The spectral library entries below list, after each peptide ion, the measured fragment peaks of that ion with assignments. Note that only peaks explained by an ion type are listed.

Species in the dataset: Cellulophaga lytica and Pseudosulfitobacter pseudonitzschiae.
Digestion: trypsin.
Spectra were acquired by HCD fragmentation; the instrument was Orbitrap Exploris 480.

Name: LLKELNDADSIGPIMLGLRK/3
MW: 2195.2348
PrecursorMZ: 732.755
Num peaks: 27
129.10 46 y1-H2O
199.18 21 a2
227.18 8 b2
464.29 41 y8²⁺
473.32 31 y4
484.31 11 b4
492.81 58 y9²⁺
506.77 10 b9²⁺
541.28 8 b10-H2O²⁺
550.29 10 b10²⁺
586.40 30 y5
592.86 9 y11²⁺
657.36 26 y18³⁺
717.45 48 y6
800.43 13 y15²⁺
830.53 15 y7
856.97 20 y16²⁺
921.50 28 y17²⁺
927.58 61 y8
984.60 100 y9
1012.53 12 b9
1081.55 17 b10-H2O
1097.69 9 y10
1099.56 26 b10
1184.71 10 y11
1212.64 10 b11
1269.67 11 b12
Conf.: 0.99

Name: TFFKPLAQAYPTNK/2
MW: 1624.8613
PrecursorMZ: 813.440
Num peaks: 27
120.08 18 imm F
129.10 78 y1-H2O
136.08 6 imm Y
147.11 6 y1
221.13 33 a2
249.12 54 b2
261.16 11 y2
276.17 54 internal FK
396.19 14 b3
441.25 9 y4-H2O
442.23 11 y4-NH3
459.26 61 y4
481.28 8 internal PLAQA
551.80 8 y10²⁺
615.85 10 y11²⁺
622.32 14 y5
693.36 8 y6
821.41 5 y7
892.46 9 y8
1004.56 6 b9
1005.54 10 y9
1085.57 5 y10-NH3
1102.59 100 y10
1167.62 11 b10
1230.68 8 y11
1377.77 5 y12
1378.76 6 y12 M+1
Conf.: 0.99